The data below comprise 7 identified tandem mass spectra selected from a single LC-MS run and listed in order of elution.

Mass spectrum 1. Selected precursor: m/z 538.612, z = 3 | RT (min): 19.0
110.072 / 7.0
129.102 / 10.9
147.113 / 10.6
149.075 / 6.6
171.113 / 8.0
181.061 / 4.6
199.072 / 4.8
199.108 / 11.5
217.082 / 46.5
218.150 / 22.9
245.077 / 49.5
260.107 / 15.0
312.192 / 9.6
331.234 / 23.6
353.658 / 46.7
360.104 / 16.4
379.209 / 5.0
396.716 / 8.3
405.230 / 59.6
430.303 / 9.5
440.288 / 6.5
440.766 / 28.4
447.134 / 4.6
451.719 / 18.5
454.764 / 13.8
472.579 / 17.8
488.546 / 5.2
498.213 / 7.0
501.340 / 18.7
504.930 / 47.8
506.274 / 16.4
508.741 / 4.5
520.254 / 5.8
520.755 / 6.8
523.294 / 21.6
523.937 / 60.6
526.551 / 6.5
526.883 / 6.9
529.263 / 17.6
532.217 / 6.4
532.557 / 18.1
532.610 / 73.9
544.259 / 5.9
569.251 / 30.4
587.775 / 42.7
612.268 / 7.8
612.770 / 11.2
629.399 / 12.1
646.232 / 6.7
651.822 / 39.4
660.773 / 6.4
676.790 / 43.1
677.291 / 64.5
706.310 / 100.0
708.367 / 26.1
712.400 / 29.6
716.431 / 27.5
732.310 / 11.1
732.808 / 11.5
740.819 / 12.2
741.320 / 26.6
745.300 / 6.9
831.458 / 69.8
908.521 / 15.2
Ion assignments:
498.213 → y3 +C[Carbamidomethyl]YR
569.251 → y4 +A
706.310 → y5 +H
353.658 → y5++
451.719 → y7++ +PV
508.741 → y8++ +N
544.259 → y9++ +A
587.775 → y10++ +S
651.822 → y11++ +K
708.367 → y12++ +L
472.579 → y12+++
504.930 → y13+++ +P
199.108 → b2 +TP
312.192 → b3 +L
440.288 → b4 +K
712.400 → b7 +SAN
405.230 → b8++ +P
908.521 → b9 +V
454.764 → b9++
523.294 → b10++ +H
396.716 → b8-NH3++
171.113 → a2
532.610 → prec-H2O+++
110.072 → H immonium
Proposed peptide: TPLKSANPVHAC[Carbamidomethyl]YR [99%]

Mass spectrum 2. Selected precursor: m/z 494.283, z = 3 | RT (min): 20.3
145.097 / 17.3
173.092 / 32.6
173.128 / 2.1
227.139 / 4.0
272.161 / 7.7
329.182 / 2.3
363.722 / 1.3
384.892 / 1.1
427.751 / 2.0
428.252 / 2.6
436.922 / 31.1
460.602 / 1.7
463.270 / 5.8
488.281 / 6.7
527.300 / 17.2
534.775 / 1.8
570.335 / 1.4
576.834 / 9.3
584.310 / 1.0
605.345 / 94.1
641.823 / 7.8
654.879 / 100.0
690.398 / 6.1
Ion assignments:
570.335 → y5
363.722 → y6++ +R
427.751 → y7++ +Q
463.270 → y8++ +A
527.300 → y9++ +Q
576.834 → y10++ +V
605.345 → y11++ +G
654.879 → y12++ +V
436.922 → y12+++
690.398 → y13++ +A
460.602 → y13+++
173.092 → b2 +TA
272.161 → b3 +V
329.182 → b4 +G
428.252 → b5 +V
145.097 → a2
488.281 → prec-H2O+++
Proposed peptide: TAVGVQAQRPLGQR [99%]

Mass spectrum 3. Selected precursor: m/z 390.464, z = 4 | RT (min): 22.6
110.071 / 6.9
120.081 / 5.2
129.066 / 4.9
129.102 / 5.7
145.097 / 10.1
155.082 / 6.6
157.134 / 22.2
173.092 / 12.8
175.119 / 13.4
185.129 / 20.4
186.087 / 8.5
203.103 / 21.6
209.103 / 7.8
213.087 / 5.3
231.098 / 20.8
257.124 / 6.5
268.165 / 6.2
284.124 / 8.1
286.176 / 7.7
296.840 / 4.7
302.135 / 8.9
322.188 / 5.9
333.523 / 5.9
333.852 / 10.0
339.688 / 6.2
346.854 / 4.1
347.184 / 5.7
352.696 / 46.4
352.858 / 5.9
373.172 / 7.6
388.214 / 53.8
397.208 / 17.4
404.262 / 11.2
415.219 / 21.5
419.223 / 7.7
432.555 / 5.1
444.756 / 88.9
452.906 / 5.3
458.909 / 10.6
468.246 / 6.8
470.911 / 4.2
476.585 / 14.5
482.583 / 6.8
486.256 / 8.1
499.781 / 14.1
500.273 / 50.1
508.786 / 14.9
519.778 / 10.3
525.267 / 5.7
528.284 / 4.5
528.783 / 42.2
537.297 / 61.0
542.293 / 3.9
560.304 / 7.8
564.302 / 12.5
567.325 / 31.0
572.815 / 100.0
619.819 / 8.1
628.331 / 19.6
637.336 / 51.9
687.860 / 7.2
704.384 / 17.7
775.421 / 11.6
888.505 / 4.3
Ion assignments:
175.119 → y1 +R
404.262 → y3 +TK
567.325 → y4 +Y
704.384 → y5 +H
352.696 → y5++
775.421 → y6 +A
388.214 → y6++
888.505 → y7 +L
444.756 → y7++
296.840 → y7+++
508.786 → y8++ +Q
537.297 → y9++ +G
572.815 → y10++ +A
637.336 → y11++ +E
687.860 → y12++ +T
458.909 → y12+++
185.129 → b2 +IA
286.176 → b3 +T
415.219 → b4 +E
486.256 → b5 +A
499.781 → y8-H2O++
500.273 → y8-NH3++
528.783 → y9-NH3++
564.302 → y10-NH3++
628.331 → y11-H2O++
268.165 → b3-H2O
397.208 → b4-H2O
468.246 → b5-H2O
525.267 → b6-H2O
157.134 → a2
129.066 → int(AG)
145.097 → int(AT-CO)
155.082 → int(AT-H2O)
173.092 → int(AT)
186.087 → int(GQ)
203.103 → int(TE-CO)
209.103 → int(AH)
213.087 → int(TE-H2O)
231.098 → int(TE)
257.124 → int(AGQ)
284.124 → int(ATE-H2O)
302.135 → int(ATE)
322.188 → int(LAH)
373.172 → int(ATEA)
110.071 → H immonium
Proposed peptide: IATEAGQLAHYTKR [99%]

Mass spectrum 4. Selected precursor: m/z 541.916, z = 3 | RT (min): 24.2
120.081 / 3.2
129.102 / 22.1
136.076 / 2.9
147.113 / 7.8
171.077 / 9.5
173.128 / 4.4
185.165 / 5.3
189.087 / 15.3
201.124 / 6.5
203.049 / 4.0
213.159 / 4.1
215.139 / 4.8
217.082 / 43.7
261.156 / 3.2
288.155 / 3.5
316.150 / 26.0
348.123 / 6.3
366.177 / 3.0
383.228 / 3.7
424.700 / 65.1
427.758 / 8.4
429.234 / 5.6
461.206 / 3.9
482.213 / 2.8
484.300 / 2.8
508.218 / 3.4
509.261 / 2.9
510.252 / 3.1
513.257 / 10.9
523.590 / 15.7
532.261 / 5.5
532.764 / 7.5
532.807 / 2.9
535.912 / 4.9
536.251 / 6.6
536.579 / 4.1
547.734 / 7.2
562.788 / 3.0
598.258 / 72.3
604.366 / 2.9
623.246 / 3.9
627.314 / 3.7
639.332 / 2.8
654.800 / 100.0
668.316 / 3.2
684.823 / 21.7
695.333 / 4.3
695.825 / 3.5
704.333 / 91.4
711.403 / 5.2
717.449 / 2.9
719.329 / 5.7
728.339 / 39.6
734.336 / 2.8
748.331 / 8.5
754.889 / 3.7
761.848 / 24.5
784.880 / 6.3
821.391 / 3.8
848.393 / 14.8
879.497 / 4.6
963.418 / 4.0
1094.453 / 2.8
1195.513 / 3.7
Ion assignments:
147.113 → y1 +K
508.218 → y4 +NC[Carbamidomethyl]S
623.246 → y5 +D
848.393 → y7 +PK
424.700 → y7++
963.418 → y8 +D
482.213 → y8++
1094.453 → y9 +M
547.734 → y9++
1195.513 → y10 +T
598.258 → y10++
654.800 → y11++ +I
704.333 → y12++ +V
761.848 → y13++ +D
217.082 → b2 +TD
316.150 → b3 +V
429.234 → b4 +I
129.102 → y1-H2O
695.333 → y12-H2O++
695.825 → y12-NH3++
189.087 → a2
288.155 → a3
535.912 → prec-H2O+++
185.165 → int(VI-CO)
213.159 → int(VI)
215.139 → int(IT)
348.123 → int(TMD)
461.206 → int(ITMD)
536.251 → prec-H2O+++ iso1
Proposed peptide: TDVITMDPKDNC[Carbamidomethyl]SK [99%]

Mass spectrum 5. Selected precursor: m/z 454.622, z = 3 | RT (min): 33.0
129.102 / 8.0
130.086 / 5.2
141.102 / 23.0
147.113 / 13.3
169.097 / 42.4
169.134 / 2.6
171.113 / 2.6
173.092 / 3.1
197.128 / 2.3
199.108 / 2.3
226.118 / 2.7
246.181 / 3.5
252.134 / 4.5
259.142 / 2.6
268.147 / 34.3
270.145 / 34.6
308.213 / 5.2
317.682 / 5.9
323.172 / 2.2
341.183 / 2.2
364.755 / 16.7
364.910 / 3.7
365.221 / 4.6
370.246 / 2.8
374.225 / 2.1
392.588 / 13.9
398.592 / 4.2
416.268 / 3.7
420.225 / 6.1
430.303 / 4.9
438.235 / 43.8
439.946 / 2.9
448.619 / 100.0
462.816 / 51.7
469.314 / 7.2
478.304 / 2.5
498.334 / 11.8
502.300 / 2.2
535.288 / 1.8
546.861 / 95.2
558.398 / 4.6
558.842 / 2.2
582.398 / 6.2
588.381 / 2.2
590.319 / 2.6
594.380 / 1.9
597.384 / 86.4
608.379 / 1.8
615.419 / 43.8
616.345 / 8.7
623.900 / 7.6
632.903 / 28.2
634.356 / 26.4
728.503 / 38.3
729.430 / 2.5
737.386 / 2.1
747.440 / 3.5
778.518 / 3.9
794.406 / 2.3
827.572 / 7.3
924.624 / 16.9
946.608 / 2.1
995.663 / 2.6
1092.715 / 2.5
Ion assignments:
147.113 → y1 +K
246.181 → y2 +V
430.303 → y4 +AL
558.398 → y5 +K
615.419 → y6 +G
308.213 → y6++
728.503 → y7 +L
364.755 → y7++
827.572 → y8 +V
924.624 → y9 +P
462.816 → y9++
995.663 → y10 +A
498.334 → y10++
1092.715 → y11 +P
546.861 → y11++
364.910 → y11+++
597.384 → y12++ +T
398.592 → y12+++
632.903 → y13++ +A
169.097 → b2 +PA
270.145 → b3 +T
438.235 → b5 +PA
535.288 → b6 +P
634.356 → b7 +V
747.440 → b8 +L
502.300 → b11++ +GKA
558.842 → b12++ +L
608.379 → b13++ +V
129.102 → y1-H2O
130.086 → y1-NH3
588.381 → y12-H2O++
623.900 → y13-H2O++
252.134 → b3-H2O
420.225 → b5-H2O
616.345 → b7-H2O
729.430 → b8-H2O
141.102 → a2
448.619 → prec-H2O+++
169.134 → int(PV-CO)
171.113 → int(LG)
173.092 → int(AT)
197.128 → int(PV)
199.108 → int(TP)
341.183 → int(ATPA)
365.221 → int(PAPV)
370.246 → int(LGKA)
478.304 → int(PAPVL)
Proposed peptide: PATPAPVLGKALVK [99%]

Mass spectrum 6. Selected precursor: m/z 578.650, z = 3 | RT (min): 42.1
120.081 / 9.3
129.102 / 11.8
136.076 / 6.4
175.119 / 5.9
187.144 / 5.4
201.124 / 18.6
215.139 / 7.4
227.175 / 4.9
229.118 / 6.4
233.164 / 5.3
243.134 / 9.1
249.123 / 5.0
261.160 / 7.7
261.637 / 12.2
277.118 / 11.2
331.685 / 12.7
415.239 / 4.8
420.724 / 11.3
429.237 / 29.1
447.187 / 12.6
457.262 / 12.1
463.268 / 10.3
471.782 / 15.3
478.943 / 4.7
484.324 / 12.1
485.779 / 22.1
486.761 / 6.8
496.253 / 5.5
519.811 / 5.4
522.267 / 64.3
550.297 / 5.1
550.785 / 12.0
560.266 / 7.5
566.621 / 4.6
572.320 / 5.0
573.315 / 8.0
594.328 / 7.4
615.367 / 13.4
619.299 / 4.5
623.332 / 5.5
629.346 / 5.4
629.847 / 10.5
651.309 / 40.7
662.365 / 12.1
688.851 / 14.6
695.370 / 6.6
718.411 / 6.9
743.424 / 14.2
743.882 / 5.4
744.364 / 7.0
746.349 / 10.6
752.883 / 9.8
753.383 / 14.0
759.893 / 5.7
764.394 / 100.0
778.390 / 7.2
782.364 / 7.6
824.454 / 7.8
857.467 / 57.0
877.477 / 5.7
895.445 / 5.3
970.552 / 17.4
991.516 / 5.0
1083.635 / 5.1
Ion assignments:
175.119 → y1 +R
522.267 → y4 +PSY
261.637 → y4++
651.309 → y5 +E
764.394 → y6 +L
877.477 → y7 +I
991.516 → y8 +N
484.324 → b4
615.367 → b5 +M
743.424 → b6 +Q
857.467 → b7 +N
429.237 → b7++
970.552 → b8 +I
485.779 → b8++
1083.635 → b9 +L
420.724 → b7-NH3++
215.139 → int(LE-CO)
227.175 → int(LI)
243.134 → int(LE)
136.076 → Y immonium
Proposed peptide: TRLIMQNILEPSYR [99%]

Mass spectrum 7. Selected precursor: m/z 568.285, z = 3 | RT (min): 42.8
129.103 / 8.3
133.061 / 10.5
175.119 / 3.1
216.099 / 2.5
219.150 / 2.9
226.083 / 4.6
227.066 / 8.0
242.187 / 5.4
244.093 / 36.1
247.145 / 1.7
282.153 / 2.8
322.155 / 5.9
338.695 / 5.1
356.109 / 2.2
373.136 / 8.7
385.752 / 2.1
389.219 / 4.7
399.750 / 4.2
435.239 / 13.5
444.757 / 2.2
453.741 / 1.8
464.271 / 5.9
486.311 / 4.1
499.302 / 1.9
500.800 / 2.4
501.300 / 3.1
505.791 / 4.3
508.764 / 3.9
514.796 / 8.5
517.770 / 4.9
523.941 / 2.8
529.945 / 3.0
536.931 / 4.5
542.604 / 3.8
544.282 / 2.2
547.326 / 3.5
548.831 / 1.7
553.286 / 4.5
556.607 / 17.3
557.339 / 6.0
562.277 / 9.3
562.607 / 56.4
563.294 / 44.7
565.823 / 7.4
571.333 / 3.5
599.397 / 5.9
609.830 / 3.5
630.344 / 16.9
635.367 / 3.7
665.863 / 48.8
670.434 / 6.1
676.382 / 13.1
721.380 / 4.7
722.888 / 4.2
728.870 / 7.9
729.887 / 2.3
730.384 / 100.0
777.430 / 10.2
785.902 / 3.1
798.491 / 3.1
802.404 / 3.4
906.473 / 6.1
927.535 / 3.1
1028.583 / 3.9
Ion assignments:
444.757 → y7++
501.300 → y8++ +I
565.823 → y9++ +E
630.344 → y10++ +E
665.863 → y11++ +A
730.384 → y12++ +E
529.945 → y13+++ +Q
244.093 → b2 +DQ
373.136 → b3 +E
129.103 → y1-H2O
721.380 → y12-H2O++
785.902 → y13-NH3++
226.083 → b2-H2O
227.066 → b2-NH3
356.109 → b3-NH3
216.099 → a2
562.607 → prec-NH3+++
Proposed peptide: DQEAEEIARC[Carbamidomethyl]LLQK [90%]

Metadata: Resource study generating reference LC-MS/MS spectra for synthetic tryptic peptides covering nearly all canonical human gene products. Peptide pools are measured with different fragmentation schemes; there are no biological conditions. Conditions of this sample: run type: standard. The spectra were recorded with HCD fragmentation. The peptides are synthetic standards.